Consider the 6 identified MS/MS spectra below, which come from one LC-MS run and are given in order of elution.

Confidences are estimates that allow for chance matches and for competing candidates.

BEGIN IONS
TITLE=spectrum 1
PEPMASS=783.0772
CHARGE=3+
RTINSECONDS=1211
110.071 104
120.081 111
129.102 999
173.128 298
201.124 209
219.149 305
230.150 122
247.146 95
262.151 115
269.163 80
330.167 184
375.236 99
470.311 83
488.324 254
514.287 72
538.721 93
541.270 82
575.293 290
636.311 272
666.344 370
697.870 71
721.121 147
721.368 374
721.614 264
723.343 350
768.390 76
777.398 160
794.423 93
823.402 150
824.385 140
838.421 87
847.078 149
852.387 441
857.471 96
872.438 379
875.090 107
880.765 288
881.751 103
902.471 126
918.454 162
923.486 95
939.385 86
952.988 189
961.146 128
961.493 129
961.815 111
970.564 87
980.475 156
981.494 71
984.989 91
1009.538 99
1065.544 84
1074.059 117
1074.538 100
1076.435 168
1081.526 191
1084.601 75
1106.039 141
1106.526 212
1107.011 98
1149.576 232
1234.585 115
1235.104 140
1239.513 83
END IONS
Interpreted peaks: 666.344: y(6), 923.486: y(8), 1149.576: y(10), 575.293: y(10)^2, 838.421: y(15)^2, 902.471: y(16)^2, 952.988: y(17)^2, 1009.538: y(18)^2, 1074.059: y(19)^2, 201.124: b(2), 330.167: b(3), 857.471: b(8), 970.564: b(9), 1084.601: b(10), 777.398: b(14)^2, 129.102: y(1)-H2O, 230.150: y(2)-H2O, 1065.544: y(19)-NH3^2, 768.390: b(14)-H2O^2, 173.128: a(2)
Interpretation: SLELTKNAINNPEEKPAYSTK - 99%
Modifications: none; Calculated mass: 2346.2067 Da; Mass error: +1.3 ppm; Intensity explained: 36%; Observed mass: 2346.210 Da

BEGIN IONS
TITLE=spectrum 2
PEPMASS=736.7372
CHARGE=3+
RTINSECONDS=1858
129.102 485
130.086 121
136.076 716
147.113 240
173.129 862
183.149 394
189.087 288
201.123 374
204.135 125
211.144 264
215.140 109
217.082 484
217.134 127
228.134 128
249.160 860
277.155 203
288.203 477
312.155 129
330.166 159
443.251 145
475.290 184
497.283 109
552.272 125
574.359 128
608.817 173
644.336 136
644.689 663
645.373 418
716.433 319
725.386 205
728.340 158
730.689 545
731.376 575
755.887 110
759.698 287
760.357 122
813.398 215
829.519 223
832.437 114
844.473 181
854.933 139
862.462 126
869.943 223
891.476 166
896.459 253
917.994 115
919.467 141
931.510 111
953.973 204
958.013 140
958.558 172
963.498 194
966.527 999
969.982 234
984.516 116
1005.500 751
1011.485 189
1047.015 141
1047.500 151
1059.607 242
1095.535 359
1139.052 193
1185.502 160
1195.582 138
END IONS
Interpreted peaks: 147.113: y(1), 475.290: y(4), 574.359: y(5), 716.433: y(7), 829.519: y(8), 958.558: y(9), 1059.607: y(10), 844.473: y(15)^2, 966.527: y(17)^2, 644.689: y(17)^3, 277.155: b(2), 917.994: b(16)^2, 129.102: y(1)-H2O, 130.086: y(1)-NH3, 958.013: y(17)-NH3^2, 249.160: a(2), 136.076: immonium Y
Interpretation: YLPFNKEEKTELAAVTNLK - 99%
Modifications: none; Calculated mass: 2207.1838 Da; Mass error: +2.7 ppm; Intensity explained: 35%; Observed mass: 2207.190 Da

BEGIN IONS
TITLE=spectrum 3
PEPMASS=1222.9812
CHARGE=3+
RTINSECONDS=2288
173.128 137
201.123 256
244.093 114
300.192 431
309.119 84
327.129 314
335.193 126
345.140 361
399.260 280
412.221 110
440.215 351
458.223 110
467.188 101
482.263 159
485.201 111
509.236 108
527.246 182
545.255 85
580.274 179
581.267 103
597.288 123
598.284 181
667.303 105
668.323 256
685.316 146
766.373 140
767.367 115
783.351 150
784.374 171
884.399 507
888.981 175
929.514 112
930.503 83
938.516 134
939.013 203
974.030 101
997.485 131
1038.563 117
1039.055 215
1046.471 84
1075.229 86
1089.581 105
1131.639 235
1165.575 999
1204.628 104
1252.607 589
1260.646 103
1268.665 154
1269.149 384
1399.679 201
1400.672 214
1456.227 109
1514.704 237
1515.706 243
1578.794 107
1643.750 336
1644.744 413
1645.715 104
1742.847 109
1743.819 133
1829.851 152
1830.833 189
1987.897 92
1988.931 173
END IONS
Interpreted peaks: 1131.639: y(10), 201.123: b(2), 300.192: b(3), 399.260: b(4), 888.981: b(16)^2, 938.516: b(17)^2, 974.030: b(18)^2, 1038.563: b(19)^2, 929.514: b(17)-H2O^2, 173.128: a(2), 939.013: b(17)^2 isotope
Interpretation: SIVVLNEEGKVIHTEQVAETTEEPNYKLALEAL - 90%
Modifications: none; Calculated mass: 3665.9040 Da; Mass error: +4.8 ppm; Intensity explained: 17%; Observed mass: 3665.922 Da

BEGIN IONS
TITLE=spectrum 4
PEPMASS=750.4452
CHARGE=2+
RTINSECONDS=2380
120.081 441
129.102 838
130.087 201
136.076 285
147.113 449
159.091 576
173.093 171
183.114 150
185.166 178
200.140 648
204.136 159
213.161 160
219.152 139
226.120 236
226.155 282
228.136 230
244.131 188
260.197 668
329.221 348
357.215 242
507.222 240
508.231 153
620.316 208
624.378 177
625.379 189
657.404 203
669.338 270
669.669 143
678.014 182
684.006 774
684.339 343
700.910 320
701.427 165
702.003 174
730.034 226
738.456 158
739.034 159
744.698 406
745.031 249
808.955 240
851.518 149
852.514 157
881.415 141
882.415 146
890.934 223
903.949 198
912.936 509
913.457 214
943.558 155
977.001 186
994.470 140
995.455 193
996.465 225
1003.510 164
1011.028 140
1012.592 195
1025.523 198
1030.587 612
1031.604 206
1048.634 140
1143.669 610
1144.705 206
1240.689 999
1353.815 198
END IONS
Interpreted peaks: 147.113: y(1), 260.197: y(2), 943.558: y(8), 1030.587: y(9), 1143.669: y(10), 657.404: y(12)^2, 700.910: y(13)^2, 244.131: b(3), 357.215: b(4), 1012.592: b(10), 1240.689: b(12), 129.102: y(1)-H2O, 130.087: y(1)-NH3, 226.120: b(3)-H2O, 329.221: a(4)
Interpretation: VSGIISALRDLDLK - 99%
Modifications: none; Calculated mass: 1498.8719 Da; Mass error: +2.6 ppm; Intensity explained: 35%; Observed mass: 1498.876 Da

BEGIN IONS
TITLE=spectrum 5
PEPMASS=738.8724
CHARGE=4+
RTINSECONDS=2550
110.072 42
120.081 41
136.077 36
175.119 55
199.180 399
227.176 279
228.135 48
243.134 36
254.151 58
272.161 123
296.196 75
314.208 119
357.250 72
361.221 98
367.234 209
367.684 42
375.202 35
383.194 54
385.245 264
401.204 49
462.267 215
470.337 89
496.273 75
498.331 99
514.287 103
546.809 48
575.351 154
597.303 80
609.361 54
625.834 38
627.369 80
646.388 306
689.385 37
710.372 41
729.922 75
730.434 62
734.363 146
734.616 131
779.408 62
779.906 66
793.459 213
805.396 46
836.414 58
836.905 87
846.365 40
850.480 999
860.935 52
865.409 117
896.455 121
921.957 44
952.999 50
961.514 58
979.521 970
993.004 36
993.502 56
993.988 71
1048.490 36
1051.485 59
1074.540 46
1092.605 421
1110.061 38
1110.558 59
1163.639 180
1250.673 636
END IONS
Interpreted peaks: 175.119: y(1), 597.303: y(5), 734.363: y(6), 367.684: y(6)^2, 805.396: y(7), 1048.490: y(9), 779.408: b(14)^2, 860.935: b(15)^2, 896.455: b(16)^2, 952.999: b(17)^2, 1074.540: b(19)^2, 1110.061: b(20)^2, 734.616: prec-NH3^4, 110.072: immonium H, 120.081: immonium F, 136.077: immonium Y, 779.906: b(14)^2 isotope, 1110.558: b(20)^2 isotope
Interpretation: DGRIPLSTFRADIDYALNEAHTTYGR - 90%
Modifications: none; Calculated mass: 2951.4526 Da; Mass error: +2.7 ppm; Intensity explained: 13%; Observed mass: 2951.460 Da
Likely co-fragmented peptide: LNFLGSALYIAAHPDDENTR/3 at m/z 739.70, with 228.135: b(2), 375.202: b(3), 846.365: y(7), 979.521: b(9), 1092.605: b(10)

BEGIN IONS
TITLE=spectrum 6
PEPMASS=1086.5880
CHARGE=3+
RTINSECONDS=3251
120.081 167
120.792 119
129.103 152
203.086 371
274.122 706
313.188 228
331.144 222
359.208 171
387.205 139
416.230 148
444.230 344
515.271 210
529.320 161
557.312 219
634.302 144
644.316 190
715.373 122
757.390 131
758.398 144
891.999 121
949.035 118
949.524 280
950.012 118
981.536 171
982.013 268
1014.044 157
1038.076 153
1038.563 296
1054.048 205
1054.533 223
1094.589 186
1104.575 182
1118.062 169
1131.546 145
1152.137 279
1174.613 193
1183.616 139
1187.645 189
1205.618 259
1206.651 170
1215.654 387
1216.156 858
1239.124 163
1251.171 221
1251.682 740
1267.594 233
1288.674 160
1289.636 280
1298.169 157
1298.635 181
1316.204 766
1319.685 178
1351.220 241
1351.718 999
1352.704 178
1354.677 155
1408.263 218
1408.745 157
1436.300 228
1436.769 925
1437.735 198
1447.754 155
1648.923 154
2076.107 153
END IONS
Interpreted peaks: 1104.575: y(11), 1205.618: y(12), 1447.754: y(14), 981.536: y(20)^2, 1038.076: y(21)^2, 1094.589: y(22)^2, 1215.654: y(25)^2, 1251.171: y(26)^2, 1351.220: y(28)^2, 203.086: b(2), 274.122: b(3), 387.205: b(4), 444.230: b(5), 557.312: b(6), 757.390: b(8), 1183.616: b(13), 129.103: y(1)-H2O, 1187.645: y(12)-H2O, 715.373: y(14)-H2O^2, 1206.651: y(25)-H2O^2, 359.208: a(4), 416.230: a(5), 529.320: a(6), 1216.156: y(25)^2 isotope
Interpretation: AMAIGLAEAGANIIGVSASLELTGSSVAKEVEAK - 90%
Modifications: none; Calculated mass: 3256.7225 Da; Mass error: +6.0 ppm; Intensity explained: 37%; Observed mass: 3256.742 Da

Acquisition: Species listed for the study: Cellulophaga lytica and Pseudosulfitobacter pseudonitzschiae. Recorded for this sample: material: cells from agar colonies; medium: RMAR agar (1.2% agar). Peptides were produced with trypsin as the protease. Acquisition details: instrument Orbitrap Exploris 480, fragmentation HCD.